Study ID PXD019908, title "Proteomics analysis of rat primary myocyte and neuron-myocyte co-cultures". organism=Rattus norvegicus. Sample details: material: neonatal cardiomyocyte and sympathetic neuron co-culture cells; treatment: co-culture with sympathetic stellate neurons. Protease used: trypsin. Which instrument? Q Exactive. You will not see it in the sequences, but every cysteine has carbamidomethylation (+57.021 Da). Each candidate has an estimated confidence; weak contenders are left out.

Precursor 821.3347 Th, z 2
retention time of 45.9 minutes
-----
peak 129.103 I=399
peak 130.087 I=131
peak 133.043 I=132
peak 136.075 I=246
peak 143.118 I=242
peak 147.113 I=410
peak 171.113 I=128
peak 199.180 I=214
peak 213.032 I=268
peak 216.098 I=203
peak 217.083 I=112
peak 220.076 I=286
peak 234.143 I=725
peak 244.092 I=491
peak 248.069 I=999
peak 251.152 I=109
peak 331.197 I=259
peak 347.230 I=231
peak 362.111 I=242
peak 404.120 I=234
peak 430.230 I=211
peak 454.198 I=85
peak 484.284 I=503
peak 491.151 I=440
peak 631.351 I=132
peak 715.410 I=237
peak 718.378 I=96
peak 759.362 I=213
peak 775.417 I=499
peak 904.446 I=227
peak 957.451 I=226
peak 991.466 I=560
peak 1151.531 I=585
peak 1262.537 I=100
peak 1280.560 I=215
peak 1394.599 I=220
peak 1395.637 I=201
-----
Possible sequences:
1. SCNECSEGSFHLSK (prob. 99%)
Mods: only the fixed ones; Calculated mass: 1640.6559 Da; Mass error: -0.6 ppm; Matched intensity: 75%; From protein: Heparan sulfate proteoglycan 2 (Hspg2, F1LTJ5); Measured neutral mass: 1640.655 Da; Order taken from the database: S1-C2
Labelled peaks:
  248.069 b2
  234.143 y2
  1151.531 y10
  991.466 y9
  484.284 y4
  775.417 y7
  244.092 NE internal
  491.151 b4
  147.113 y1
  129.103 y1-H2O
  220.076 a2
  362.111 b3
  404.120 CNE internal
  347.230 y3
  904.446 y8
  1394.599 y12
  1280.560 y11
  216.098 NE-CO internal
  631.351 y5
  133.043 Imm-C(cam)
  130.087 y1-NH3
  1262.537 y11-H2O
  718.378 y6